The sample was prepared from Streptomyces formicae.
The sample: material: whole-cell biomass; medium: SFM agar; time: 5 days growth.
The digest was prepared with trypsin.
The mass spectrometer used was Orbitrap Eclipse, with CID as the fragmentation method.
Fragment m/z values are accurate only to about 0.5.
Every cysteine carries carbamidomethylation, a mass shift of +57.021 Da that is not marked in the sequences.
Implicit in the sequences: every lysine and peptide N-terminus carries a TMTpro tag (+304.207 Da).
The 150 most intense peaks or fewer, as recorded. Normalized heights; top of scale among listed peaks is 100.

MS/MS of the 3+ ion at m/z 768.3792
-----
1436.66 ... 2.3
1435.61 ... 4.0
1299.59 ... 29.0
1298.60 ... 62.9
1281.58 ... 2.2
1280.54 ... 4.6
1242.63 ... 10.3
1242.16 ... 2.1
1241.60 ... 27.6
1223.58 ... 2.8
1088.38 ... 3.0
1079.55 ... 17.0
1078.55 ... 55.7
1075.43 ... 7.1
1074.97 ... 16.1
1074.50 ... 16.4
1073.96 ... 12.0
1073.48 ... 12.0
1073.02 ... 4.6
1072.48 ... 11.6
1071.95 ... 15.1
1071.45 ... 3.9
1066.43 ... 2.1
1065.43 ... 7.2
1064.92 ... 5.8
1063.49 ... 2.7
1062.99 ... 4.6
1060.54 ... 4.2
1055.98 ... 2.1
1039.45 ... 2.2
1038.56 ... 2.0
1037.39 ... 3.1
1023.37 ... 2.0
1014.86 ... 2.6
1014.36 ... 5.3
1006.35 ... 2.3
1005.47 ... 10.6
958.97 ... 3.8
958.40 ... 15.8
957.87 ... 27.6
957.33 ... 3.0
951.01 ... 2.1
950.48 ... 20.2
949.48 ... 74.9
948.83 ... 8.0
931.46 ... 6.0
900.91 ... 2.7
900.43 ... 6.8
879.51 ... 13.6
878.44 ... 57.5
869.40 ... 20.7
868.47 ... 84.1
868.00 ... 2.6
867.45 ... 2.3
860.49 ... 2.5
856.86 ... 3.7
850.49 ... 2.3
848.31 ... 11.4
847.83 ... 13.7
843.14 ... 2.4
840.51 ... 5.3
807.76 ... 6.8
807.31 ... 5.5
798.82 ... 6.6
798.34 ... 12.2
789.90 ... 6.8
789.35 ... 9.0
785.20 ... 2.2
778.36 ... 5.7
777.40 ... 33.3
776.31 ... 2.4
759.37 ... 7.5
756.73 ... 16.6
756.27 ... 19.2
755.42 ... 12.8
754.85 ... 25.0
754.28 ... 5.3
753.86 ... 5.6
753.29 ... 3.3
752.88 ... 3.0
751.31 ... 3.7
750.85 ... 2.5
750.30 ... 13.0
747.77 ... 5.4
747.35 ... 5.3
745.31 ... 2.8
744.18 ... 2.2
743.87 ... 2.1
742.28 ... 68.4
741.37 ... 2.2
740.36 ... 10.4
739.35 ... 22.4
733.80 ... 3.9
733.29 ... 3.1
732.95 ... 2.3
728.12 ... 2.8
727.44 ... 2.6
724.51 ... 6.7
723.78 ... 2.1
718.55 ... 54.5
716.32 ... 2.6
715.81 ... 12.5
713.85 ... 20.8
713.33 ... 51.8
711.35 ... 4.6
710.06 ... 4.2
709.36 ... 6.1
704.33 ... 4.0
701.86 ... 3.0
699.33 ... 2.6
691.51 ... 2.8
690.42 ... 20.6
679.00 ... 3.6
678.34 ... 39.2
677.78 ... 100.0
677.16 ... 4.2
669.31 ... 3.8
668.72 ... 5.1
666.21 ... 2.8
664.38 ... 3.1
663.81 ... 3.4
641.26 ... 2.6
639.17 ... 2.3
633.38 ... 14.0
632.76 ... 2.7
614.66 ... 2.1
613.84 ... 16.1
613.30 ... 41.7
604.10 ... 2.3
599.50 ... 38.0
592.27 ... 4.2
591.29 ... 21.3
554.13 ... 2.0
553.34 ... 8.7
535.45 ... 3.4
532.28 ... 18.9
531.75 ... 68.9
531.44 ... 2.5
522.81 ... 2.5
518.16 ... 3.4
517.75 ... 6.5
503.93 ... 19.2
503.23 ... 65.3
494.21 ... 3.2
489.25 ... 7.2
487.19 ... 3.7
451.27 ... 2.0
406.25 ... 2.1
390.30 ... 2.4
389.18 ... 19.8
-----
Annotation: y3 or y7(2+) (389.18); b1 (406.25); b5(2+) (503.23); b6(2+) (531.75); b2 (553.34); y5 (591.29); y5 13C (592.27); b7(2+) (613.30); y16(3+) (633.38); b8(2+) (677.78); y6 (690.42); y6 13C (691.51); a3 (711.35); b9(2+) (713.33); y13(2+) (718.55); b3 (739.35); b3 13C (740.36); b10-H2O(2+) (754.85); y7-H2O (759.37); y7 (777.40); y7 13C (778.36); b11-H2O(2+) (798.34); b4 (868.47); b4 13C (869.40); y8 (878.44); y8 13C (879.51); y9 or y16(2+) (949.48); b14(2+) (957.87); b5 (1005.47); b5 13C (1006.35); y10 (1078.55); y10 13C (1079.55); y11 (1241.60); y12 (1298.60); y12 13C (1299.59); y13 (1435.61); y13 13C (1436.66)
Interpretation: TFWEHGYEATSVSDLTR
P(correct): 0.99
Chemical formula: C97[13C]7H152N24[15N]2O33 | Theoretical neutral mass: 2302.1191 Da | Precursor error: -1.4 ppm | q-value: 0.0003 | Organism: Streptomyces formicae | Order taken from the database: S13-D14, L15-R17